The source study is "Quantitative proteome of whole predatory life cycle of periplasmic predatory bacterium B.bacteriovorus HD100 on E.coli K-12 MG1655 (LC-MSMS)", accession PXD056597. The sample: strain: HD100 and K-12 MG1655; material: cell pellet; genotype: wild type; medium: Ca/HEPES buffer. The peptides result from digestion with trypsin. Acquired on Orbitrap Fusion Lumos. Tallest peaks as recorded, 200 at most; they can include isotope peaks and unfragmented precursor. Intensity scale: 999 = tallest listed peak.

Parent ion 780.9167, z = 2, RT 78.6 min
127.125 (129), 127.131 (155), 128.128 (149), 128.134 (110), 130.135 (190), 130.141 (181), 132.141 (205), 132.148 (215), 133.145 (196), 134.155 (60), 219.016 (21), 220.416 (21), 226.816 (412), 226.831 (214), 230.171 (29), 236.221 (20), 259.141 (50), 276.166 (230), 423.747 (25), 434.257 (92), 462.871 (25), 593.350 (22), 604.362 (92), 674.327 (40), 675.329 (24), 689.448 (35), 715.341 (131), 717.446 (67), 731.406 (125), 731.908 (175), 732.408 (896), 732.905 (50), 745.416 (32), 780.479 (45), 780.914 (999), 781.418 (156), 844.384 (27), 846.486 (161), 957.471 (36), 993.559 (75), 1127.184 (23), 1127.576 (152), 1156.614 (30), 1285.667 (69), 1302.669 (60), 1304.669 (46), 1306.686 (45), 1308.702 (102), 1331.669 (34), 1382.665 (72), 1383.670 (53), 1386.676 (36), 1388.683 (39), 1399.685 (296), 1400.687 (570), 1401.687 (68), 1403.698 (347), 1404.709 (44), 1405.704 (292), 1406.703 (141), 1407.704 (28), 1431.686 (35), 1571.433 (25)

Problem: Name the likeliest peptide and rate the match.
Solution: [TMTpro]-EGLLEFYETR, confident

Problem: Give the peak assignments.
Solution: 780.914 (p++), 276.166 (y_2), 132.148 (tag reporter), 132.141 (tag reporter), 133.145 (tag reporter), 130.135 (tag reporter), 130.141 (tag reporter), 846.486 (b_5), 781.418 (p++ isotope), 127.131 (tag reporter), 1127.576 (y_9), 128.128 (tag reporter), 715.341 (y_5), 127.125 (tag reporter), 128.134 (tag reporter), 434.257 (b_1), 604.362 (b_3), 993.559 (b_6), 1285.667 (b_8), 717.446 (b_4), 134.155 (tag reporter), 259.141 (y_2-NH3), 957.471 (y_7), 689.448 (a_4), 1156.614 (b_7), 844.384 (y_6)